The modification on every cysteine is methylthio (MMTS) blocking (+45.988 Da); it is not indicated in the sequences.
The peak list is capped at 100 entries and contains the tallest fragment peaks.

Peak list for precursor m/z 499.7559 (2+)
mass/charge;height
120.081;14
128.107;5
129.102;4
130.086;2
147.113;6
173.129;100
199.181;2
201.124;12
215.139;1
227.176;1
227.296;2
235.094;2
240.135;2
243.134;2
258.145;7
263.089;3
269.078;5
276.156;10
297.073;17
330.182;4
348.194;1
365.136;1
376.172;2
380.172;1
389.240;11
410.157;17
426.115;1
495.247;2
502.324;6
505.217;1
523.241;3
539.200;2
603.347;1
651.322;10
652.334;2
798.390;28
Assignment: SIFCIIEK
Estimated confidence: 99%
Monoisotopic mass: 997.4977 Da | Mass error: -0.4 ppm | Matched intensity: 93% | Measured neutral mass: 997.497 Da | Residues the ladder does not order: S1-I2
Fragment assignments: {"120.08": "imm. F", "129.10": "y1-H2O", "130.09": "y1-NH3", "147.11": "y1", "173.13": "a2", "199.18": "int(II-CO)", "201.12": "b2", "215.14": "int(IE-CO)", "227.18": "int(II)", "235.09": "int(CI-CO)", "243.13": "int(IE)", "258.15": "y2-H2O", "263.09": "int(CI)", "269.08": "int(FC-CO)", "276.16": "y2", "297.07": "int(FC)", "330.18": "b3-H2O", "348.19": "b3", "376.17": "int(CII)", "389.24": "y3", "410.16": "int(IFC)", "502.32": "y4", "505.22": "int(CIIE)", "523.24": "int(IFCI)", "651.32": "y5", "798.39": "y6"}

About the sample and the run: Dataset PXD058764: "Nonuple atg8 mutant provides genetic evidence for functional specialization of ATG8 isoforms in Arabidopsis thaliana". Origin (species): Arabidopsis thaliana. The protein sample was treated with trypsin for digestion. Recorded with HCD fragmentation (instrument: Orbitrap Exploris 480).